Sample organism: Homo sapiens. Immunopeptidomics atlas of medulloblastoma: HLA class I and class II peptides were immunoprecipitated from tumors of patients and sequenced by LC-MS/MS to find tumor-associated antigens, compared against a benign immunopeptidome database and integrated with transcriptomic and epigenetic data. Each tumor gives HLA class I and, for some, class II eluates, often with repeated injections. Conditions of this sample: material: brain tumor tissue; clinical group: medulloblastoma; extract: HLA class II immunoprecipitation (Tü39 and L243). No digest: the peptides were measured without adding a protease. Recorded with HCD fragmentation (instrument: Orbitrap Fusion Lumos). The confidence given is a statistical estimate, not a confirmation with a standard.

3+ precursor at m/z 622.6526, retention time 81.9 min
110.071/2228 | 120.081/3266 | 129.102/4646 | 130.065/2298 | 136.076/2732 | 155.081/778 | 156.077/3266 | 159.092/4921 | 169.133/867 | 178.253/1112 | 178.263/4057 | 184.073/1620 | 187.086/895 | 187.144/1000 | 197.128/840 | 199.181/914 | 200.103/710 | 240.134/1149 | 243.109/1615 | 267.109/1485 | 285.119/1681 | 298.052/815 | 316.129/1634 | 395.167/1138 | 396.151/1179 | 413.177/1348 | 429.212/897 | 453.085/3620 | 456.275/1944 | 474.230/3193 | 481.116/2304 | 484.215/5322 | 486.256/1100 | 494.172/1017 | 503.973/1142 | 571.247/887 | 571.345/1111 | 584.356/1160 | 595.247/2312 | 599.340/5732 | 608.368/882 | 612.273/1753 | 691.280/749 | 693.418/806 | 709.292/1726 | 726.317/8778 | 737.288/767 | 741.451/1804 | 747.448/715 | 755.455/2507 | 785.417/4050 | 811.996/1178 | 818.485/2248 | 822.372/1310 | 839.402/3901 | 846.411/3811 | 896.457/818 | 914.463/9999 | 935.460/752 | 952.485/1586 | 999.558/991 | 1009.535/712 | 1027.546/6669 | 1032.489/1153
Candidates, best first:
- KEDLIWELLNQAQEH: 99%
Formula: C83H128N22O27; Calculated monoisotopic mass: 1864.9319 Da; Protein: Serotransferrin (TF, P02787); Position in protein: 278-292; Organism: Homo sapiens
Peaks accounted for:
110.071/2228 imm H | 120.081/3266 unknown | 129.102/4646 unknown | 130.065/2298 unknown | 136.076/2732 unknown | 155.081/778 unknown | 156.077/3266 y1 | 159.092/4921 imm W | 169.133/867 unknown | 178.253/1112 unknown | 178.263/4057 unknown | 184.073/1620 unknown | 187.086/895 unknown | 187.144/1000 unknown | 197.128/840 unknown | 199.181/914 unknown | 200.103/710 int QA | 240.134/1149 b2-H2O | 243.109/1615 int NQ | 267.109/1485 y2-H2O | 285.119/1681 y2 | 298.052/815 unknown | 316.129/1634 int WE | 395.167/1138 y3-H2O | 396.151/1179 y3-NH3 | 413.177/1348 y3 | 429.212/897 int IWE | 453.085/3620 unknown | 456.275/1944 unknown | 474.230/3193 unknown | 481.116/2304 unknown | 484.215/5322 y4 | 486.256/1100 b4 | 494.172/1017 unknown | 503.973/1142 unknown | 571.247/887 unknown | 571.345/1111 a5 | 584.356/1160 unknown | 595.247/2312 y5-NH3 | 599.340/5732 b5 | 608.368/882 unknown | 612.273/1753 y5 | 691.280/749 unknown | 693.418/806 unknown | 709.292/1726 y6-NH3 | 726.317/8778 y6 | 737.288/767 unknown | 741.451/1804 unknown | 747.448/715 unknown | 755.455/2507 unknown | 785.417/4050 b6 | 811.996/1178 unknown | 818.485/2248 unknown | 822.372/1310 y7-NH3 | 839.402/3901 y7 | 846.411/3811 unknown | 896.457/818 b7-H2O | 914.463/9999 b7 | 935.460/752 y8-NH3 | 952.485/1586 y8 | 999.558/991 unknown | 1009.535/712 b8-H2O | 1027.546/6669 b8 | 1032.489/1153 unknown